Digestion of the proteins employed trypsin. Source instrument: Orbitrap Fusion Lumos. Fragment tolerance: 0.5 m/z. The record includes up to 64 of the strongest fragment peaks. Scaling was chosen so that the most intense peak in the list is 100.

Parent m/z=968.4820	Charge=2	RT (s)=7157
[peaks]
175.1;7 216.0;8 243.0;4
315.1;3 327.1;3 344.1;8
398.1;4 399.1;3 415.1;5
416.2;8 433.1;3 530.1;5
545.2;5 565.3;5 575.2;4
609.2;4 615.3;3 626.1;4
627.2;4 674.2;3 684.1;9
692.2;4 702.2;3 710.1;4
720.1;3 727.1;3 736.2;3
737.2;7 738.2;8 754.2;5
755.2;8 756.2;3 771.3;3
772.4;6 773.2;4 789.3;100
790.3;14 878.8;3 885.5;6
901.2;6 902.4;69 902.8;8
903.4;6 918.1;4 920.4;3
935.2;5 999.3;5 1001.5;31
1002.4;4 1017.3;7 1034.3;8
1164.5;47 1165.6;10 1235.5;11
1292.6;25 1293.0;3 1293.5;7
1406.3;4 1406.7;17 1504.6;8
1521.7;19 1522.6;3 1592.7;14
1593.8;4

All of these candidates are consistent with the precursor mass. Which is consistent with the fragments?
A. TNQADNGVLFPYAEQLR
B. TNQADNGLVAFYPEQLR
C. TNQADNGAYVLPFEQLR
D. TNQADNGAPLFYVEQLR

The answer is C. Ion types: b and y; matched: 13 for A, 13 for B, 21 for C and 15 for D.

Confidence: 0.99
Matched peaks: 175.1 (y1), 416.2 (y3), 545.2 (y4), 692.2 (y5), 789.3 (y6), 902.4 (y7), 1001.5 (y8), 1164.5 (y9), 1235.5 (y10), 1292.6 (y11), 1406.7 (y12), 1521.7 (y13), 1592.7 (y14), 216.0 (b2), 344.1 (b3), 415.1 (b4), 530.1 (b5), 935.2 (b9), 1034.3 (b10), 674.2 (y5-H2O), 771.3 (y6-H2O), 885.5 (y7-NH3), 1504.6 (y13-NH3), 327.1 (b3-NH3), 626.1 (b6-H2O), 684.1 (b7-NH3), 754.2 (b8-H2O), 755.2 (b8-NH3), 1017.3 (b10-NH3), 756.2 (b8-NH3 13C), 790.3 (y6 13C), 1002.4 (y8 13C), 1165.6 (y9 13C), 1522.6 (y13 13C), 1593.8 (y14 13C)